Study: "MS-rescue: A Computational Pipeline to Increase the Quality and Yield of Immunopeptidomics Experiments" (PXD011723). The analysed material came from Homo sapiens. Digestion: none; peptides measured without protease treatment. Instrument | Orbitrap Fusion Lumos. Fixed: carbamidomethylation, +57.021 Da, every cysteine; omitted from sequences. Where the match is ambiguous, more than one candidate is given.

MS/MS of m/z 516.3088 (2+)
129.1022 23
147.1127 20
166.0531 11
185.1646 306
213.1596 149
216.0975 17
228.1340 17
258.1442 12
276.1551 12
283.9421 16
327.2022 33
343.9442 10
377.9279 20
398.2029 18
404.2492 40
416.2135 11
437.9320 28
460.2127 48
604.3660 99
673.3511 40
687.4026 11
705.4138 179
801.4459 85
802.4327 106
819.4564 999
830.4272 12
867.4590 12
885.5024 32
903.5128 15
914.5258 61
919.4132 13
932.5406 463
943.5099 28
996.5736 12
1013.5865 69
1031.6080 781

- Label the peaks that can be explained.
  819.4564 (y7); 1031.6080 (precursor); 932.5406 (y8); 185.1646 (a2); 705.4138 (y6); 213.1596 (b2); 802.4327 (y7-NH3); 604.3660 (y5); 801.4459 (y7-H2O); 914.5258 (y8-H2O); 404.2492 (y3); 327.2022 (b3); 885.5024 (b8); 129.1022 (y1-H2O); 147.1127 (y1); 216.0975 (internal-NT); 228.1340 (internal-LN); 276.1551 (y2); 258.1442 (y2-H2O); 416.2135 (internal-LNTS); 687.4026 (y6-H2O)

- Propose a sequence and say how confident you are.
  VLNTSLKEK
ID confidence: almost certain, 99%

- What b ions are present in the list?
  b2, b3 and b8.

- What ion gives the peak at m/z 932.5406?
  The ion y8 accounts for m/z 932.5406: the last 8 residues (LNTSLKEK), charge 1+.

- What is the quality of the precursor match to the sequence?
  Using the theoretical m/z of 516.3084, one obtains an error of +0.8 ppm.

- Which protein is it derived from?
  Gamma-interferon-inducible protein 16 (IFI16, Q16666), residues 244 to 252.